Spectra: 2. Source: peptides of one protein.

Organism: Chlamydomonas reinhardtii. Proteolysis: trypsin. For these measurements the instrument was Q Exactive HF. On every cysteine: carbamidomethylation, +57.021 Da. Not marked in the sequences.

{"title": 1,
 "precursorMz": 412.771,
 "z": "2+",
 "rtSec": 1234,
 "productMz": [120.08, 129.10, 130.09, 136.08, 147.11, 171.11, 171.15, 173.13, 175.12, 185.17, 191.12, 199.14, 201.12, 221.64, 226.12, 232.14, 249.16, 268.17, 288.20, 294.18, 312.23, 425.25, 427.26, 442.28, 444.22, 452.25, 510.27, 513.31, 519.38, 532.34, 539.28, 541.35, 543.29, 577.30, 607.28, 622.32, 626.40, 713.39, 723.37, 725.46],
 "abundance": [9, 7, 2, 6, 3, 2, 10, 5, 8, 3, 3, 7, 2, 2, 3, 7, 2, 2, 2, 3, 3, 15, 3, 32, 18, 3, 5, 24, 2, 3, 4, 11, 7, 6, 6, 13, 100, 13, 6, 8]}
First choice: VVLAPGIR (confident)
Assigned peaks: 171.11 (internal GI), 171.15 (a2), 175.12 (y1), 199.14 (b2), 221.64 (y4++), 226.12 (internal APG), 268.17 (internal PGI), 288.20 (y2), 312.23 (b3), 425.25 (y4-NH3), 442.28 (y4), 513.31 (y5), 626.40 (y6)

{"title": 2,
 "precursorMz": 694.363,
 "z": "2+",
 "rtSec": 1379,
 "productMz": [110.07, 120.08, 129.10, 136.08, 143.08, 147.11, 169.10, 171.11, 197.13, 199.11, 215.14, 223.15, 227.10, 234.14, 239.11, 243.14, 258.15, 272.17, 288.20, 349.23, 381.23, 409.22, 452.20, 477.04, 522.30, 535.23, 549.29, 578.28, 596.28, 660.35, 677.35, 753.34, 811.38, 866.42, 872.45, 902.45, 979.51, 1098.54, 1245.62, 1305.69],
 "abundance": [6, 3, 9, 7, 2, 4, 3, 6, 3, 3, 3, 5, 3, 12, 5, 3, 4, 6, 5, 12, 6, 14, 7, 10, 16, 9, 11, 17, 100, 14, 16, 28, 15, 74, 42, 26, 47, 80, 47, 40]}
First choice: VATHILAFEGDSK (confident)
Assigned peaks: 110.07 (imm. H), 120.08 (imm. F), 129.10 (y1-H2O), 147.11 (y1), 171.11 (b2), 234.14 (y2), 239.11 (internal TH), 381.23 (a4), 409.22 (b4), 522.30 (b5), 535.23 (y5), 753.34 (y7), 866.42 (y8), 979.51 (y9), 1098.54 (y10-H2O)

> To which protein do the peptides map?
ABC transporter domain-containing protein (CHLRE_07g335400v5, A8JCJ9).

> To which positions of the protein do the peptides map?
VVLAPGIR (154-161), VATHILAFEGDSK (600-612).

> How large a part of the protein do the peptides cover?
Together they cover 21 out of 647 residues (3%).